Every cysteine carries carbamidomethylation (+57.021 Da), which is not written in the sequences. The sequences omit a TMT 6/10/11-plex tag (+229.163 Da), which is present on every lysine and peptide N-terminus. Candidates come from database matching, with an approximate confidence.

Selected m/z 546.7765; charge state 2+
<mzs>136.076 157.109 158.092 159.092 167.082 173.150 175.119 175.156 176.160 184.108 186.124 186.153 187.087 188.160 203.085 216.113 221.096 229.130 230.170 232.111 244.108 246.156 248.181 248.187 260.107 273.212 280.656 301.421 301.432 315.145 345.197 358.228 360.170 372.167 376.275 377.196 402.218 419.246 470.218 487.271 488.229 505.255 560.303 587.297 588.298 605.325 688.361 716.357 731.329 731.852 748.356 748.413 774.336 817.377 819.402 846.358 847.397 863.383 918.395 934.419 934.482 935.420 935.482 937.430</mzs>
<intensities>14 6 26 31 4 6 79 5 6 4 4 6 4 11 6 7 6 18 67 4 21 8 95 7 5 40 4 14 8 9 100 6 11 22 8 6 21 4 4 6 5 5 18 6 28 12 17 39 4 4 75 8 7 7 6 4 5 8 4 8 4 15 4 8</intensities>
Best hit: N[+0.9840]GWQMAR (near certain)
Modifications: deamidation on N1 | Elemental formula: C44[13C]4H74N13[15N]O13S | Precursor mass error: -0.1 ppm | Intensity explained: 64% | Protein match: Sorbin and SH3 domain-containing protein 2 (Sorbs2, Q3UTJ2) | Position in protein: 436-442 | Organism: Mus musculus | Neutral mass: 1091.538 Da | Residues whose order the peaks leave open: none
Peak labels:
ion	m/z
y1	175.119
y2	246.156
y3	377.196
y4	505.255
y6	748.356
b1	345.197
b2	402.218
b3	588.298
b4	716.357
b5	847.397
y1-H2O	157.109
y1-NH3	158.092
y2-NH3	229.130
y3-NH3	360.170
y4-NH3	488.229
y6-NH3	731.329
a3	560.303
a4	688.361
a5	819.402
MA internal	203.085
GW-CO internal	216.113
QM-CO internal	232.111
GW internal	244.108
QM internal	260.107
WQ internal	315.145
GWQ internal	372.167
immonium W	159.092
cleaved tag	230.170

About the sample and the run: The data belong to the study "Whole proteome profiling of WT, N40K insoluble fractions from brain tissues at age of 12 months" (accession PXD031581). The sample derives from Mus musculus. Recorded for this sample: run type: fraction series; material: hippocampus; time: 12 months of age; extract: RIPA-insoluble fraction (8 M urea, 2% SDS); tmt mix: wild type and N40K transgenic; fraction: 36. Proteins were digested with trypsin. Peptides were fragmented with HCD and the spectra were recorded on Q Exactive HF.